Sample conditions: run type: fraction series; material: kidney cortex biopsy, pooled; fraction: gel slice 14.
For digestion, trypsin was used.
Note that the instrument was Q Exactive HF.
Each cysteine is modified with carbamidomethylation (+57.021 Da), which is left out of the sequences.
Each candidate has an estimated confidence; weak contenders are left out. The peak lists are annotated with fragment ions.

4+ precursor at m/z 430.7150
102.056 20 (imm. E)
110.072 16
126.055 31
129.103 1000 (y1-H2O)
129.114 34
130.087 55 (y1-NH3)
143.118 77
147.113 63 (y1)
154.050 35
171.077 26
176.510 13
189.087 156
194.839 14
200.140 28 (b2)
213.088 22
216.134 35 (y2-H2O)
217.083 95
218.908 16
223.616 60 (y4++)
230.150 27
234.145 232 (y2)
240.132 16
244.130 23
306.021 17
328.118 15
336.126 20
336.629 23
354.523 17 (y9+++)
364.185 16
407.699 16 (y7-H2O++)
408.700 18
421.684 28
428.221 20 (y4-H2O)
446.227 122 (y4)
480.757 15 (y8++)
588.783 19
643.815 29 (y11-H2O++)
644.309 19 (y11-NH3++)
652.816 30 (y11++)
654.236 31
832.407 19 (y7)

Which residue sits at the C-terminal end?
Lysine, i.e. K.

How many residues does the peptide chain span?
The peptide is 15 residues long.

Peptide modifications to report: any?
No, none to report.

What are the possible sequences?
AKSEENTKEEKPDSK
Confidence: 0.99